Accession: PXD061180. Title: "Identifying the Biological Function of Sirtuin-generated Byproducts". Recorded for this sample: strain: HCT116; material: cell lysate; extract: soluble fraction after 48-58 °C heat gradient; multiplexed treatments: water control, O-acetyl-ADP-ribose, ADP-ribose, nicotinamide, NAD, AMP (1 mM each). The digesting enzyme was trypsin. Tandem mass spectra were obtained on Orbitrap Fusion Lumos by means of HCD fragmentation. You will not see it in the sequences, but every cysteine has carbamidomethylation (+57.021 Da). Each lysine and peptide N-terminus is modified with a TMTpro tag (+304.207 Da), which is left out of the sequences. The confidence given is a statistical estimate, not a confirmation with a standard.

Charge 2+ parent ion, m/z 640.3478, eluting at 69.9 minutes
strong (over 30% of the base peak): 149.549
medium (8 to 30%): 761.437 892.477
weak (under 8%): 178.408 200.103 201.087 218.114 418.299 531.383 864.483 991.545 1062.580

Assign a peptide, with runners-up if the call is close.
LIDDMVAQA
Confidence in the match: secure

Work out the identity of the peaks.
{"y2": 218.114, "b1": 418.299, "b2": 531.383, "b4": 761.437, "b5": 892.477, "b6": 991.545, "b7": 1062.580, "y2-H2O": 200.103, "y2-NH3": 201.087, "a5": 864.483}